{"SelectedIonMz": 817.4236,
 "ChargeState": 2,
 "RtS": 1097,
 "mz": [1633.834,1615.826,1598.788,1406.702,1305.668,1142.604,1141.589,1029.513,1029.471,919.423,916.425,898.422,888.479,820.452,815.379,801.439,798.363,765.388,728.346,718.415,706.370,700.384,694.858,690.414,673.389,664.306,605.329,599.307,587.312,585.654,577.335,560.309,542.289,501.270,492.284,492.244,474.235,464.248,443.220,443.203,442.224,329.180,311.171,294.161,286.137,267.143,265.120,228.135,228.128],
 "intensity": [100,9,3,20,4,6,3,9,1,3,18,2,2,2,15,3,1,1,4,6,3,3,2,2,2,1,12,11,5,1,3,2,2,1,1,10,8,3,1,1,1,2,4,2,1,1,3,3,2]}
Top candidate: NITYLLTSEGVMHR (near certain)
PTMs: none
Monoisotopic mass: 1632.8294 Da
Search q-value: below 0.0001
Protein: E3 ubiquitin-protein ligase PEP5 (PEP5, P12868)
Residues: 333-346
Residues the ladder does not order: N1-I2, M12-R14
Explained peaks: 1633.834 -> precursor | 1406.702 -> y12 | 916.425 -> y8 | 815.379 -> y7 | 605.329 -> b5 | 599.307 -> y5 | 492.244 -> b4 | 1029.513 -> y9 | 474.235 -> b4-H2O | 1142.604 -> y10 | 718.415 -> b6 | 587.312 -> b5-H2O | 311.171 -> b3-H2O | 728.346 -> y6 | 1305.668 -> y11 | 577.335 -> a5 | 228.135 -> b2 | 801.439 -> b7-H2O | 265.120 -> int. TY | 464.248 -> a4 | 329.180 -> b3 | 694.858 -> y12-H2O++ | 542.289 -> y4 | 888.479 -> b8-H2O | 690.414 -> a6 | 898.422 -> y8-H2O | 443.220 -> y3 | 286.137 -> int. EGV | 798.363 -> y7-NH3

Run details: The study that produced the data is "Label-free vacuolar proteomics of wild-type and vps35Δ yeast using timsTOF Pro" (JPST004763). Sample: Saccharomyces cerevisiae. Isolated vacuoles digested with the iST kit; label-free DDA-PASEF on a timsTOF Pro; searched against UniProt yeast with PEAKS Studio X at 1% FDR. Experimental condition: strain: BY4741; material: isolated vacuoles; genotype: vps35 deletion; time: stationary phase. Proteins were cut into peptides with trypsin. Spectra were acquired on timsTOF Pro.